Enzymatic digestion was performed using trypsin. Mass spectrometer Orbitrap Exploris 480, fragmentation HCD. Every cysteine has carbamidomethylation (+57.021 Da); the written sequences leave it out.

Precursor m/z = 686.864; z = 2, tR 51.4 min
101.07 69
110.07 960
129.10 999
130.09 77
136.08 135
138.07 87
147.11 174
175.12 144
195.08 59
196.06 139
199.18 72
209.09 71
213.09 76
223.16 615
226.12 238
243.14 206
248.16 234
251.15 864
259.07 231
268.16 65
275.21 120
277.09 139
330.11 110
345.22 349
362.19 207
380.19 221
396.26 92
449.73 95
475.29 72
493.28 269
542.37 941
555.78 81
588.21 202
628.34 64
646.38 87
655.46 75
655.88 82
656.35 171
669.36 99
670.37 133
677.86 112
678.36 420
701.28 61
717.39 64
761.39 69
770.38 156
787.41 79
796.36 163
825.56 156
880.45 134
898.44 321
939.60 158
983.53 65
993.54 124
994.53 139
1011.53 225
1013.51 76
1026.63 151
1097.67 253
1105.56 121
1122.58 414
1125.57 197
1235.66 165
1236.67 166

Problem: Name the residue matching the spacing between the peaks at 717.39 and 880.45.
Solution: The match is tyrosine (Y): gap 163.06, residue mass 163.06.

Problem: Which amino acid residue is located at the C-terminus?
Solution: Threonine, written T.

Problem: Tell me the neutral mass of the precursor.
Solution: Subtract 1.00728 from the m/z and multiply the result by 2: 1371.713 Da.

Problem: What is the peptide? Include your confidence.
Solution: HLEIYNQLNKT
Conf.: very high, 99%
Other possibilities: none close

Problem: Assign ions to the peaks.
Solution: [(101.07, "imm. Q"), (110.07, "imm. H"), (136.08, "imm. Y"), (223.16, "a2"), (243.14, "internal NK"), (248.16, "y2"), (251.15, "b2"), (380.19, "b3"), (449.73, "b7++"), (493.28, "b4"), (628.34, "a5"), (656.35, "b5"), (677.86, "parent-H2O++"), (717.39, "y6"), (770.38, "b6"), (880.45, "y7"), (898.44, "b7"), (983.53, "a8"), (993.54, "y8"), (1011.53, "b8"), (1122.58, "y9"), (1125.57, "b9"), (1235.66, "y10"), (1236.67, "y10 isotope")]
Looks chimeric with: EM[+15.9949]ASNGLIPGIKK (2+, m/z 687.38): y1 147.11, y2 275.21, b2 277.09, y5 542.37, y8 825.56, y9 939.60, y10 1026.63, y11 1097.67